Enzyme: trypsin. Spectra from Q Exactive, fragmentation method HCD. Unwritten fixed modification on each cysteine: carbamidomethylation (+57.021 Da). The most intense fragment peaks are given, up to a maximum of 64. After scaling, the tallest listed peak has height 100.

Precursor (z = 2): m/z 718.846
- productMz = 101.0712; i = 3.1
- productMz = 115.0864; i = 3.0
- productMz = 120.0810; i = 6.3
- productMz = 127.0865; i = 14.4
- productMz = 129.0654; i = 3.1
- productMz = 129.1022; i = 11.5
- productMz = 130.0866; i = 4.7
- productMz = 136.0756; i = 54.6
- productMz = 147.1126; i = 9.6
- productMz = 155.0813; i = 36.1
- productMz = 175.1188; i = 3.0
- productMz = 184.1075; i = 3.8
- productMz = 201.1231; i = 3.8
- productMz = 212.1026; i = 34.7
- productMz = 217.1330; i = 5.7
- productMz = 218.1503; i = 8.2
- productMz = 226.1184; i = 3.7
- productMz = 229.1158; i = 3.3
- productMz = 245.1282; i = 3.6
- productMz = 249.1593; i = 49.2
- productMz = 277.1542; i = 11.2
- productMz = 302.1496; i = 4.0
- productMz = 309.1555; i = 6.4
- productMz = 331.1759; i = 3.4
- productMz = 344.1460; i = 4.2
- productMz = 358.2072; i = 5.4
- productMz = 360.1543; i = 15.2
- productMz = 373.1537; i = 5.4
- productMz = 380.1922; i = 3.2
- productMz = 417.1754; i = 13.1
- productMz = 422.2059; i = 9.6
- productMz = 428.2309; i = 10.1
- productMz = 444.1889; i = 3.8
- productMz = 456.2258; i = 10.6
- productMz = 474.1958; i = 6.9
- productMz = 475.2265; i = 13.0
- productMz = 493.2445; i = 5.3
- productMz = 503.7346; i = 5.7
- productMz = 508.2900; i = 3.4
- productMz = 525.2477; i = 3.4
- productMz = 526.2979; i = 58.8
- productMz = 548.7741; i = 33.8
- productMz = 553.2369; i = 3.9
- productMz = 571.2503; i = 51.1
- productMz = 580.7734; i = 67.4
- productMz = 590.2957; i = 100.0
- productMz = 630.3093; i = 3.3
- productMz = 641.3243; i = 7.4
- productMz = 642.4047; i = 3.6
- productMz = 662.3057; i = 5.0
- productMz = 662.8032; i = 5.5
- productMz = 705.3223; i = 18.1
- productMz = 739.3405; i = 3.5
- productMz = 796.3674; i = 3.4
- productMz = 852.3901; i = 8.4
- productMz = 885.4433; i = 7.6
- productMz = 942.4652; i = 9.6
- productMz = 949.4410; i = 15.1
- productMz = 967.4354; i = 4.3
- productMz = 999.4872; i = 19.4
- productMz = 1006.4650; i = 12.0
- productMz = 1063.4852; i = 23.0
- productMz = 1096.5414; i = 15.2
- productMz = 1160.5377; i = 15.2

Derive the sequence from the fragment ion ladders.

Neutral precursor mass: 1435.677 Da, from m/z 718.846 at charge 2+.

With water plus a proton (19.018) as the starting point, the y ladder from the C-terminus reads:
y1 147.1126: +128.0948 = K
y2 218.1503: +71.0377 = A
y4 422.2059: +204.0556 = possibly G + M(+15.99) (order not shown)
y5 493.2445: +71.0386 = A
y6 590.2957: +97.0512 = P
y7 705.3223: +115.0266 = D
y8 852.3901: +147.0678 = F
y9 949.4410: +97.0509 = P
y10 1006.4650: +57.0240 = G
y11 1063.4852: +57.0202 = G
y12 1160.5377: +97.0525 = P
Remaining mass between the last y ion and MH+: 276.15 = possibly L/I + Y (order not shown)

So far the sequence reads {276.15}PGGPFDPA{204.0556}AK, with masses in place of the unread parts.

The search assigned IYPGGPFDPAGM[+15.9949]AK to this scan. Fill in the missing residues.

IY accounts for the 276.15 gap (calc. 276.147).
GM[+15.9949] accounts for the 204.0556 gap (calc. 204.057).
The whole peptide comes to 1435.681 Da, against 1435.677 measured.

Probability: 99%
Peak assignments: int AG-CO = 101.0712 | imm(F) = 120.0810 | int PG-CO = 127.0865 | int AG = 129.0654 | y_1-H2O+ = 129.1022 | y_1-NH3+ = 130.0866 | imm(Y) = 136.0756 | y_1+ = 147.1126 | int PG = 155.0813 | y_2-NH3+ = 201.1231 | int PGG = 212.1026 | int PF-CO = 217.1330 | y_2+ = 218.1503 | int PAG = 226.1184 | int PF = 245.1282 | a_2+ = 249.1593 | b_2+ = 277.1542 | int GPF = 302.1496 | int PGGP = 309.1555 | y_4-CH4SO+ = 358.2072 | int PFD = 360.1543 | int PAGM[+15.9949] = 373.1537 | int GPFD = 417.1754 | y_4+ = 422.2059 | int PAGM[+15.9949]A = 444.1889 | int PGGPF = 456.2258 | y_9++ = 475.2265 | y_5+ = 493.2445 | y_10++ = 503.7346 | y_6-CH4SO+ = 526.2979 | y_12-CH4SO++ = 548.7741 | int PGGPFD = 571.2503 | y_12++ = 580.7734 | y_6+ = 590.2957 | y_13-CH4SO++ = 630.3093 | y_7-CH4SO+ = 641.3243 | y_13++ = 662.3057 | y_13++ isotope = 662.8032 | y_7+ = 705.3223 | y_8+ = 852.3901 | y_9-CH4SO+ = 885.4433 | y_10-CH4SO+ = 942.4652 | y_9+ = 949.4410 | y_11-CH4SO+ = 999.4872 | y_10+ = 1006.4650 | y_11+ = 1063.4852 | y_12-CH4SO+ = 1096.5414 | y_12+ = 1160.5377